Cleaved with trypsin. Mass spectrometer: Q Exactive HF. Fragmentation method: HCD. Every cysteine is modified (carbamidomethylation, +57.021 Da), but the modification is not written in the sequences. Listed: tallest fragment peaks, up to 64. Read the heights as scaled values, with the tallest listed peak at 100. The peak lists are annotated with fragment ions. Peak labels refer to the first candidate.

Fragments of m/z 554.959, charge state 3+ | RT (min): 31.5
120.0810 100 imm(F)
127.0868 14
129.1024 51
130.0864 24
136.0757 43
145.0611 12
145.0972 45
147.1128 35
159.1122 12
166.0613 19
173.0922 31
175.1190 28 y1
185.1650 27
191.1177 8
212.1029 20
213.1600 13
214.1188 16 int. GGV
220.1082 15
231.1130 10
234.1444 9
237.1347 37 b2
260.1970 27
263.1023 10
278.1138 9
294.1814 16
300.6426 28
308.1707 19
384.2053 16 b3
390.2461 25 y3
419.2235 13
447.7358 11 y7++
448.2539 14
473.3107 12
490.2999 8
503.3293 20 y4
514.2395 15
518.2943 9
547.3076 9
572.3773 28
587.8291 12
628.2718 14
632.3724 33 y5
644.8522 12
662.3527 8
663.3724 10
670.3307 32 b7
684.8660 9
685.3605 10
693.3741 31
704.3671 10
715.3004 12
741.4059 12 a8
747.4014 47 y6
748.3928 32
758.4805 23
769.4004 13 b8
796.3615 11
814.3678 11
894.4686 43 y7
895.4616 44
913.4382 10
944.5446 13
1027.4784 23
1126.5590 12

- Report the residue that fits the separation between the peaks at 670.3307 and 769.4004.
  A residue mass of 99.0684, that of valine (V), matches the observed gap of 99.0697.

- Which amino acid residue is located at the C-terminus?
  R (arginine).

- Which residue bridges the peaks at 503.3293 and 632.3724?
  Taking the difference yields 129.0431, in agreement with glutamate (E), residue mass 129.0426.

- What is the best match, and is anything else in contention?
  VHFATGGVFDEISKR 99%

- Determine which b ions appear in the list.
  b2, b3, b7 and b8.

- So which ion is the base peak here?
  Ion: imm(F). m/z: 120.0810. Corresponds to the immonium ion of phenylalanine.